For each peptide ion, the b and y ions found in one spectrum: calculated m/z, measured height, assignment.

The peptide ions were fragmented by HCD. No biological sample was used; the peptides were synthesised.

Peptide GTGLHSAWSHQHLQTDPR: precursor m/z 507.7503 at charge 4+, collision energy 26
m/z 272.1717, abundance 100, ion y2
m/z 586.2765, abundance 64, ion b16^3
m/z 567.2731, abundance 10, ion y14^3
m/z 514.2516, abundance 8, ion b14^3
m/z 623.9750, abundance 6, ion y16^3
m/z 624.3100, abundance 6, ion b7
m/z 650.3025, abundance 6, ion b12^2
m/z 159.0764, abundance 5, ion b2
m/z 488.2463, abundance 5, ion y4
m/z 706.8445, abundance 3, ion b13^2
m/z 616.3049, abundance 3, ion y5
m/z 175.1190, abundance 3, ion y1
m/z 547.9342, abundance 3, ion b15^3
m/z 609.8024, abundance 2, ion y10^2
m/z 466.2408, abundance 2, ion b5
m/z 566.2863, abundance 2, ion y9^2
m/z 604.9678, abundance 1, ion y15^3
m/z 702.8420, abundance 1, ion y11^2
m/z 377.8600, abundance 1, ion y9^3
m/z 618.6274, abundance 1, ion b17^3
m/z 365.1981, abundance 1, ion y6^2
m/z 729.3890, abundance 1, ion y6
m/z 329.1819, abundance 1, ion b4
m/z 781.8766, abundance 1, ion y13^2
m/z 521.5868, abundance 1, ion y13^3
m/z 770.8738, abundance 1, ion b14^2
m/z 581.7731, abundance 1, ion b11^2
m/z 497.7569, abundance 1, ion y8^2
m/z 216.0979, abundance 1, ion b3
m/z 517.7438, abundance 1, ion b10^2

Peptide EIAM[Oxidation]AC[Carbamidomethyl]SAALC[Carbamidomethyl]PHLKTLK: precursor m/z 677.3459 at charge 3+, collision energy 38
m/z 147.1128, abundance 100, ion y1
m/z 836.5353, abundance 91, ion y7
m/z 260.1969, abundance 52, ion y2
m/z 361.2445, abundance 34, ion y3
m/z 243.1339, abundance 31, ion b2
m/z 739.4825, abundance 29, ion y6
m/z 602.4236, abundance 29, ion y5
m/z 996.5659, abundance 26, ion y8
m/z 489.3395, abundance 26, ion y4
m/z 1109.6499, abundance 20, ion y9
m/z 314.1711, abundance 11, ion b3
m/z 1180.6871, abundance 10, ion y10
m/z 1338.7562, abundance 10, ion y12
m/z 669.8818, abundance 9, ion y12^2

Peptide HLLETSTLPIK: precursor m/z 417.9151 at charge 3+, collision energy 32
m/z 357.2496, abundance 100, ion y3
m/z 251.1503, abundance 65, ion b2
m/z 493.2769, abundance 43, ion b4
m/z 147.1128, abundance 39, ion y1
m/z 364.2343, abundance 37, ion b3
m/z 470.3337, abundance 21, ion y4
m/z 571.3813, abundance 17, ion y5
m/z 658.4134, abundance 16, ion y6
m/z 260.1969, abundance 15, ion y2
m/z 594.3246, abundance 10, ion b5
m/z 247.1421, abundance 6, ion b4^2
m/z 179.1284, abundance 5, ion y3^2
m/z 759.4611, abundance 3, ion y7
m/z 782.4043, abundance 3, ion b7

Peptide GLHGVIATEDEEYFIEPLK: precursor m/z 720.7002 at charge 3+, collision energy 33
m/z 357.2496, abundance 100, ion y3
m/z 147.1128, abundance 50, ion y1
m/z 746.4447, abundance 43, ion y6
m/z 909.5081, abundance 34, ion y7
m/z 486.2922, abundance 31, ion y4
m/z 577.3456, abundance 31, ion b6
m/z 599.3763, abundance 28, ion y5
m/z 171.1128, abundance 27, ion b2
m/z 648.3828, abundance 26, ion b7
m/z 464.2616, abundance 24, ion b5
m/z 993.5000, abundance 21, ion b10
m/z 878.4730, abundance 20, ion b9
m/z 1038.5507, abundance 15, ion y8
m/z 260.1969, abundance 14, ion y2
m/z 308.1717, abundance 14, ion b3
m/z 749.4304, abundance 14, ion b8
m/z 1122.5426, abundance 9, ion b11
m/z 1167.5933, abundance 9, ion y9
m/z 365.1932, abundance 9, ion b4
m/z 626.2962, abundance 7, ion b12^2
m/z 497.2536, abundance 5, ion b10^2

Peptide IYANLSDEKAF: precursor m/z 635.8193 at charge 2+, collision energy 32
m/z 277.1547, abundance 100, ion b2
m/z 994.4840, abundance 79, ion y9
m/z 166.0863, abundance 57, ion y1
m/z 696.3199, abundance 56, ion y6
m/z 365.2183, abundance 38, ion y3
m/z 923.4469, abundance 37, ion y8
m/z 1157.5474, abundance 30, ion y10
m/z 494.2609, abundance 30, ion y4
m/z 809.4039, abundance 29, ion y7
m/z 462.2271, abundance 23, ion y8^2
m/z 462.2347, abundance 23, ion b4
m/z 348.1918, abundance 22, ion b3
m/z 609.2878, abundance 20, ion y5
m/z 237.1234, abundance 13, ion y2
m/z 575.3188, abundance 8, ion b5
m/z 906.4203, abundance 7, ion b8

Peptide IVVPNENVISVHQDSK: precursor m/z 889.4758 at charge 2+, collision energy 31
m/z 733.8654, abundance 100, ion y13^2
m/z 213.1598, abundance 86, ion b2
m/z 800.3897, abundance 47, ion y7
m/z 913.4738, abundance 43, ion y8
m/z 1466.7234, abundance 38, ion y13
m/z 614.2892, abundance 38, ion y5
m/z 783.3995, abundance 23, ion y14^2
m/z 1126.5851, abundance 19, ion y10
m/z 477.2303, abundance 14, ion y4
m/z 234.1448, abundance 13, ion y2
m/z 1255.6277, abundance 10, ion y11
m/z 713.3577, abundance 10, ion y6
m/z 1012.5422, abundance 9, ion y9
m/z 312.2282, abundance 7, ion b3
m/z 685.3389, abundance 7, ion y12^2
m/z 349.1718, abundance 4, ion y3
m/z 1369.6707, abundance 3, ion y12
m/z 628.3175, abundance 2, ion y11^2

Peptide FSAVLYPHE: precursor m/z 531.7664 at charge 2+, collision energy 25
m/z 658.3195, abundance 100, ion y5
m/z 382.1721, abundance 88, ion y3
m/z 828.4250, abundance 80, ion y7
m/z 545.2354, abundance 55, ion y4
m/z 757.3879, abundance 45, ion y6
m/z 235.1077, abundance 40, ion b2
m/z 915.4570, abundance 35, ion y8
m/z 915.4723, abundance 35, ion b8
m/z 285.1194, abundance 27, ion y2
m/z 306.1448, abundance 27, ion b3
m/z 405.2133, abundance 24, ion b4
m/z 518.2973, abundance 9, ion b5
m/z 681.3607, abundance 4, ion b6
m/z 379.1976, abundance 4, ion y6^2
m/z 414.7162, abundance 4, ion y7^2
m/z 458.2322, abundance 2, ion y8^2
m/z 458.2398, abundance 2, ion b8^2
m/z 329.6634, abundance 1, ion y5^2
m/z 148.0604, abundance 1, ion y1

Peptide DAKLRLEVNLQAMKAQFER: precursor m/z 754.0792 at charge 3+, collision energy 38
m/z 650.3256, abundance 100, ion y5
m/z 980.4982, abundance 80, ion y8
m/z 778.4206, abundance 68, ion y6
m/z 175.1190, abundance 62, ion y1
m/z 909.4611, abundance 61, ion y7
m/z 1039.5895, abundance 52, ion b9
m/z 520.2984, abundance 39, ion b9^2
m/z 826.4781, abundance 32, ion b7
m/z 579.2885, abundance 28, ion y4
m/z 1108.5568, abundance 28, ion y9
m/z 925.5466, abundance 22, ion b8
m/z 1152.6736, abundance 16, ion b10
m/z 576.8404, abundance 16, ion b10^2
m/z 389.7140, abundance 15, ion y6^2
m/z 451.2299, abundance 14, ion y3
m/z 463.2769, abundance 14, ion b8^2
m/z 413.7427, abundance 14, ion b7^2
m/z 640.8697, abundance 9, ion b11^2
m/z 584.3515, abundance 8, ion b5
m/z 187.0713, abundance 8, ion b2
m/z 304.1616, abundance 8, ion y2
m/z 1221.6409, abundance 6, ion y10
m/z 455.2342, abundance 6, ion y7^2
m/z 490.7527, abundance 5, ion y8^2
m/z 428.2504, abundance 5, ion b4
m/z 1037.5831, abundance 5, ion y17^2
m/z 697.4355, abundance 5, ion b6
m/z 1280.7321, abundance 5, ion b11
m/z 973.5356, abundance 5, ion y16^2
m/z 226.1186, abundance 5, ion y3^2
m/z 676.3882, abundance 4, ion b12^2
m/z 292.6794, abundance 3, ion b5^2
m/z 1335.6838, abundance 3, ion y11
m/z 1351.7692, abundance 3, ion b12
m/z 349.2214, abundance 3, ion b6^2
m/z 841.4745, abundance 3, ion b15^2
m/z 315.1663, abundance 2, ion b3

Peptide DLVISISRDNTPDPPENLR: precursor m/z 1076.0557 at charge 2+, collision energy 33
m/z 725.3940, abundance 100, ion y6
m/z 1426.7173, abundance 42, ion b13
m/z 999.5469, abundance 3, ion b9
m/z 175.1190, abundance 3, ion y1
m/z 1018.5422, abundance 2, ion y18^2
m/z 1311.6903, abundance 1, ion b12
m/z 229.1183, abundance 1, ion b2
m/z 402.2459, abundance 1, ion y3
m/z 328.1867, abundance 1, ion b3

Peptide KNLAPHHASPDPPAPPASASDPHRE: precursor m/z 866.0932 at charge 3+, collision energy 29
m/z 582.2756, abundance 100, ion y11^2
m/z 714.8469, abundance 75, ion y14^2
m/z 538.2732, abundance 64, ion y4
m/z 1168.5858, abundance 39, ion b11
m/z 1163.5439, abundance 29, ion y11
m/z 717.3679, abundance 22, ion b14^2
m/z 1066.4912, abundance 22, ion y10
m/z 584.7965, abundance 20, ion b11^2
m/z 633.3229, abundance 16, ion b12^2
m/z 533.7493, abundance 11, ion y10^2
m/z 1433.7284, abundance 10, ion b14
m/z 765.8942, abundance 9, ion b15^2
m/z 681.8493, abundance 7, ion b13^2
m/z 898.4013, abundance 7, ion y8
m/z 956.5061, abundance 7, ion b9
m/z 1428.6866, abundance 6, ion y14
m/z 869.4741, abundance 6, ion b8
m/z 1331.6339, abundance 5, ion y13
m/z 427.2664, abundance 5, ion b4
m/z 1234.5811, abundance 4, ion y12
m/z 1234.5887, abundance 4, ion y24^2
m/z 661.3780, abundance 4, ion b6
m/z 798.4370, abundance 4, ion b7
m/z 478.7567, abundance 4, ion b9^2
m/z 740.3322, abundance 4, ion y6
m/z 1085.5067, abundance 3, ion y21^2
m/z 969.4385, abundance 3, ion y9
m/z 666.3206, abundance 3, ion y13^2
m/z 820.8868, abundance 3, ion y16^2
m/z 1030.0032, abundance 2, ion b21^2
m/z 653.3002, abundance 2, ion y5
m/z 148.0604, abundance 2, ion y1
m/z 399.7221, abundance 2, ion b7^2
m/z 304.1616, abundance 1, ion y2

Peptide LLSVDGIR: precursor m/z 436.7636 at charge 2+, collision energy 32
m/z 646.3519, abundance 100, ion y6
m/z 345.2245, abundance 33, ion y3
m/z 759.4359, abundance 14, ion y7
m/z 227.1754, abundance 12, ion b2
m/z 460.2514, abundance 11, ion y4
m/z 559.3198, abundance 9, ion y5
m/z 175.1190, abundance 6, ion y1
m/z 314.2074, abundance 2, ion b3
m/z 288.2030, abundance 1, ion y2
m/z 280.1635, abundance 1, ion y5^2
m/z 380.2216, abundance 1, ion y7^2

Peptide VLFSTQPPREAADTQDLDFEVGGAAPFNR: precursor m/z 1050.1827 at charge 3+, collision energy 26
m/z 789.4002, abundance 100, ion y8
m/z 533.2831, abundance 66, ion y4
m/z 1237.5953, abundance 55, ion b23^2
m/z 888.4686, abundance 43, ion y9
m/z 1237.0907, abundance 41, ion y23^2
m/z 604.3202, abundance 30, ion y5
m/z 732.3787, abundance 29, ion y7
m/z 1017.5112, abundance 26, ion y10
m/z 1164.5796, abundance 23, ion y11
m/z 676.3665, abundance 23, ion b6
m/z 1279.6066, abundance 18, ion y12
m/z 213.1598, abundance 16, ion b2
m/z 675.3573, abundance 10, ion y6
m/z 878.9286, abundance 9, ion b16^2
m/z 360.2282, abundance 9, ion b3
m/z 992.9842, abundance 9, ion b18^2
m/z 1395.1599, abundance 8, ion y26^2
m/z 1468.6941, abundance 7, ion y27^2
m/z 1297.6899, abundance 7, ion b12
m/z 1131.0397, abundance 7, ion b20^2
m/z 1226.6528, abundance 5, ion b11
m/z 1412.7168, abundance 5, ion b13
m/z 1507.7175, abundance 5, ion y14
m/z 1392.6907, abundance 5, ion y13
m/z 447.2602, abundance 4, ion b4
m/z 935.4707, abundance 4, ion b17^2
m/z 175.1190, abundance 4, ion y1
m/z 1513.7645, abundance 4, ion b14
m/z 1066.5184, abundance 3, ion b19^2
m/z 1641.8231, abundance 3, ion b15
m/z 1351.6439, abundance 3, ion y25^2
m/z 289.1619, abundance 3, ion y2
m/z 1155.6157, abundance 3, ion b10
m/z 1301.1200, abundance 3, ion y24^2
m/z 1756.8501, abundance 2, ion b16
m/z 757.3859, abundance 2, ion b14^2
m/z 436.2303, abundance 2, ion y3
m/z 548.3079, abundance 2, ion b5
m/z 1188.5643, abundance 2, ion y22^2
m/z 1273.1139, abundance 2, ion b24^2
m/z 1209.0846, abundance 2, ion b22^2
m/z 582.7935, abundance 1, ion y11^2
m/z 578.3115, abundance 1, ion b10^2

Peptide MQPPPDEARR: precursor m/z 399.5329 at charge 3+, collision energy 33
m/z 420.7198, abundance 100, ion y7^2
m/z 469.2462, abundance 43, ion y8^2
m/z 175.1190, abundance 42, ion y1
m/z 372.1934, abundance 39, ion y6^2
m/z 743.3795, abundance 19, ion y6
m/z 266.1535, abundance 16, ion y4^2
m/z 260.1064, abundance 13, ion b2
m/z 531.2997, abundance 7, ion y4
m/z 840.4323, abundance 5, ion y7
m/z 201.6322, abundance 5, ion y3^2
m/z 323.6670, abundance 4, ion y5^2
m/z 646.3267, abundance 4, ion y5
m/z 402.2572, abundance 3, ion y3

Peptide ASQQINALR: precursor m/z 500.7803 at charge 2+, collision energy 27
m/z 714.4257, abundance 100, ion y6
m/z 473.2831, abundance 87, ion y4
m/z 586.3671, abundance 84, ion y5
m/z 842.4843, abundance 23, ion y7
m/z 421.7458, abundance 21, ion y7^2
m/z 359.2401, abundance 19, ion y3
m/z 415.1936, abundance 19, ion b4
m/z 159.0764, abundance 17, ion b2
m/z 175.1190, abundance 16, ion y1
m/z 288.2030, abundance 14, ion y2
m/z 465.2618, abundance 13, ion y8^2
m/z 528.2776, abundance 7, ion b5
m/z 287.1350, abundance 7, ion b3
m/z 826.4418, abundance 6, ion b8
m/z 357.7165, abundance 3, ion y6^2
m/z 929.5163, abundance 2, ion y8
m/z 293.6872, abundance 2, ion y5^2
m/z 642.3206, abundance 2, ion b6
m/z 713.3577, abundance 2, ion b7